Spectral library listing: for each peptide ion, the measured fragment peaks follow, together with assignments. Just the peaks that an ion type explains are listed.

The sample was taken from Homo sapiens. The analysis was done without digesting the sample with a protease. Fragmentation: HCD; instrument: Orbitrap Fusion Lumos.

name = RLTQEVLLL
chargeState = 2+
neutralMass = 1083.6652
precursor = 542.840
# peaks
132.102 [8] y1
227.175 [5] y2-H2O
245.186 [19] y2
314.674 [7] b5^2+
364.208 [8] b6^2+
420.750 [2] b7^2+
499.299 [3] b4
600.347 [1] a5
628.341 [32] b5
699.415 [5] a6
727.410 [55] b6
812.499 [21] a7
823.475 [1] b7-NH3
840.494 [100] b7
925.583 [6] a8
953.578 [22] b8
Confidence: very strong, 99%

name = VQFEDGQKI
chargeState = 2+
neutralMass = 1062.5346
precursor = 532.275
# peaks
120.081 [7] Imm-F
132.102 [4] y1
200.139 [6] a2
211.108 [18] b2-NH3
228.134 [40] b2
259.108 [2] internal FE-H2O
260.197 [12] y2
277.117 [4] internal FE
301.113 [4] internal DGQ
371.229 [2] y3-NH3
375.202 [4] b3
392.145 [2] internal FED
429.210 [2] internal DGQK
445.278 [10] y4
473.734 [15] y8-H2O^2+
543.278 [2] y5-NH3
560.302 [12] y5
671.337 [4] y6-H2O
689.347 [15] y6
804.354 [2] b7
818.406 [5] y7-H2O
819.390 [4] y7-NH3
836.415 [100] y7
946.463 [2] y8-H2O
947.446 [19] y8-NH3
964.469 [9] y8
Confidence: very strong, 99%

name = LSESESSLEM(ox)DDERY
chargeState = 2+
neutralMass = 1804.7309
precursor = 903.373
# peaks
173.128 [33] a2
183.112 [20] b2-H2O
201.123 [37] b2
286.104 [29] internal SES-H2O
304.113 [21] internal SES
312.155 [53] b3-H2O
330.165 [21] b3
338.182 [34] y2
467.225 [74] y3
697.278 [26] y5
780.313 [46] y6-CH4SO
844.314 [62] y6
909.358 [57] y7-CH4SO
973.361 [87] y7
1022.444 [52] y8-CH4SO
1086.434 [33] y8
1109.464 [66] b10
1173.472 [42] y9
1196.508 [85] y10-CH4SO
1260.504 [100] y10
1325.547 [25] y11-CH4SO
1389.545 [35] y11
1412.577 [57] y12-CH4SO
1476.574 [55] y12
Confidence: very strong, 99%

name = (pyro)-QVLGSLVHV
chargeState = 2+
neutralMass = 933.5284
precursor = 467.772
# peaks
110.071 [15] Imm-H
183.113 [33] a2
237.134 [12] y2-H2O
240.134 [9] internal LGS-H2O
255.145 [86] y2
258.144 [9] internal LGS
324.192 [18] b3
350.218 [11] internal LVH
353.717 [8] y7-H2O^2+
354.213 [23] y3
381.214 [7] b4
554.329 [26] y5
593.339 [28] y6-H2O
611.351 [100] y6
724.436 [11] y7
Confidence: very strong, 99%